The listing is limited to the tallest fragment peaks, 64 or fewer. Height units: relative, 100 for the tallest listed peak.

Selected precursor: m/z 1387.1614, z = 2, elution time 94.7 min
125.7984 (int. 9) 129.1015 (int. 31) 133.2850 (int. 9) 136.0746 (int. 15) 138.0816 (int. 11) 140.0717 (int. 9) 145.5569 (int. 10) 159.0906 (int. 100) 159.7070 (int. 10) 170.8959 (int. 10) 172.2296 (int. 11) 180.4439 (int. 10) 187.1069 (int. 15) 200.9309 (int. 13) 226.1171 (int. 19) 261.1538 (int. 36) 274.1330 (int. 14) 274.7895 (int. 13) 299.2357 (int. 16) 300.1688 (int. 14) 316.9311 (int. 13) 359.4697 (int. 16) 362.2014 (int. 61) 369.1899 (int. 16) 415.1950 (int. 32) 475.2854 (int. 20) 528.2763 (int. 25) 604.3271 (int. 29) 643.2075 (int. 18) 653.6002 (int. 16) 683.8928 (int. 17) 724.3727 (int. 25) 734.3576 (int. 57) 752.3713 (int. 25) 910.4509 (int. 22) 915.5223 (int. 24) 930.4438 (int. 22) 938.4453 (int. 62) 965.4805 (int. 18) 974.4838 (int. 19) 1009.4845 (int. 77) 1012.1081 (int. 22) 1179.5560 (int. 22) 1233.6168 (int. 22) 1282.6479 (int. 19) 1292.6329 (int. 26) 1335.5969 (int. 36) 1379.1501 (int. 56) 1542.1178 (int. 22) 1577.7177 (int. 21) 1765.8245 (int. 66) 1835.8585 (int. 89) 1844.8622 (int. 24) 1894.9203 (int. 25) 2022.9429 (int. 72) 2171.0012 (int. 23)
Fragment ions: y1-H2O = 129.10 | immonium Y = 136.07 | immonium W = 159.09 | y2 = 261.15 | int IW = 300.17 | y3 = 362.20 | b3 = 415.20 | y4 = 475.29 | b4 = 528.28 | y5 = 604.33 | a6 = 724.37 | b6-H2O = 734.36 | b6 = 752.37 | a7 = 910.45 | y7 = 930.44 | b7 = 938.45 | b8 = 1009.48 | b10-H2O = 1179.56 | b11-H2O = 1292.63 | y10 = 1335.60 | y15 = 1835.86
Ranking:
* DIWLSHWASTIQFEEYYELTNK	secure, 99%
PTMs: none | Chemical formula: C130H181N29O39 | Monoisotopic mass: 2772.3071 Da | Precursor error: +0.4 ppm | Intensity explained: 54% | Bonds covered: 11 of 21 | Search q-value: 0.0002 | Neutral mass: 2772.308 Da | Stretches of unproven order: D1-W3, S5-H6, S9-Q12, F13-E15, N21-K22

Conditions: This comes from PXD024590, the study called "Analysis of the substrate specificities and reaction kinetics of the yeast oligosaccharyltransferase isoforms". Taxonomy: Saccharomyces cerevisiae. Protease for the digest: trypsin. Which instrument and fragmentation? Q Exactive and HCD.